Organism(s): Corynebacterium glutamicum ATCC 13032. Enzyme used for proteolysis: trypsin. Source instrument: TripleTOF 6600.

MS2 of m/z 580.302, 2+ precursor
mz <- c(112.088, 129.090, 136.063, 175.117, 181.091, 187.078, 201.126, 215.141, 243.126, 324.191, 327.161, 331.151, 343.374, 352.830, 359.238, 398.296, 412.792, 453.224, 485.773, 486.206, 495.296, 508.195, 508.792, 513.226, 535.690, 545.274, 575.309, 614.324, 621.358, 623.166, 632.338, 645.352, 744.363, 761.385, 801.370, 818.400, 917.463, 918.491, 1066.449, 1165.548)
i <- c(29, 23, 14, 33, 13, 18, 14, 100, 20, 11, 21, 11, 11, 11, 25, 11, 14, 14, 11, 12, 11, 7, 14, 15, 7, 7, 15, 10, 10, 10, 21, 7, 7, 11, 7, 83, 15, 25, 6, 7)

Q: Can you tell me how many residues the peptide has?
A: Its length is 11 residues.

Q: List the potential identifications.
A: {"ELVGEGSEALR": "99%"}

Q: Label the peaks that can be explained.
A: [(112.09, "immonium R-NH3"), (175.12, "y1"), (215.14, "a2"), (324.19, "b3-H2O"), (359.24, "y3"), (575.31, "y5"), (614.32, "y6-H2O"), (632.34, "y6"), (744.36, "y7-NH3"), (761.39, "y7"), (801.37, "b8"), (818.40, "y8"), (917.46, "y9")]

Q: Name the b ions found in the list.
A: b8.

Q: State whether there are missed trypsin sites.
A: No missed sites.

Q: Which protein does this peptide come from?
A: DUF4259 domain-containing protein (Cgl0751, Q8NSC5), residues 83 to 93.

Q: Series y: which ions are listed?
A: y1, y3, y5, y6, y7, y8 and y9.